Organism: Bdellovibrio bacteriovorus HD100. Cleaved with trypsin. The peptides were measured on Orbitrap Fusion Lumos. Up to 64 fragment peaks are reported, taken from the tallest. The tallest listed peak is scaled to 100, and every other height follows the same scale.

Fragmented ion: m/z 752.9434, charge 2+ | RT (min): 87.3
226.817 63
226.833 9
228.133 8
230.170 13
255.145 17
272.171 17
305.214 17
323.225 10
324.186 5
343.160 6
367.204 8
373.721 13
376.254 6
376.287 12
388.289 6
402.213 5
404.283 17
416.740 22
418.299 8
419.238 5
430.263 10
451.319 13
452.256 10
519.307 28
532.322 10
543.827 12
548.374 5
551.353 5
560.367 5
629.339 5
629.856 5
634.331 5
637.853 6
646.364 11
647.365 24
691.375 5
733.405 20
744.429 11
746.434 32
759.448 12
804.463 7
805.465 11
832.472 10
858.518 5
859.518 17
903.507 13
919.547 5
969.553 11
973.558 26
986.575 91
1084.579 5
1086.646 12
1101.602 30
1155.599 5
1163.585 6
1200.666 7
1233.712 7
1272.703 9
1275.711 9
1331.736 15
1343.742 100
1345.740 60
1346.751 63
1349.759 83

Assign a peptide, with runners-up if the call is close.
(tmtpro)-VDQVLNLFPR (confident)

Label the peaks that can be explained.
ion	m/z
y2	272.171
y3	419.238
y4	532.322
y5	646.364
y6	759.448
y7	858.518
y8	986.575
y9	1101.602
b1	404.283
b2	519.307
b3	647.365
b4	746.434
b5	859.518
b6	973.558
b7	1086.646
b8	1233.712
y2-17	255.145
y3-17	402.213
y5-17	629.339
y8-17	969.553
y9-17	1084.579
a1	376.287
prec-17(2+)	744.429
internal-DQV	343.160
cleaved tag	305.214

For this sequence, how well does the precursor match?
That is an error of -0.8 ppm, since the calculated m/z is 752.9440.

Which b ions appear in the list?
b1, b2, b3, b4, b5, b6, b7 and b8.

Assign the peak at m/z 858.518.
The peak at m/z 858.518 is y7: the last 7 residues (VLNLFPR), charge 1+.

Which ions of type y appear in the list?
y2, y3, y4, y5, y6, y7, y8 and y9.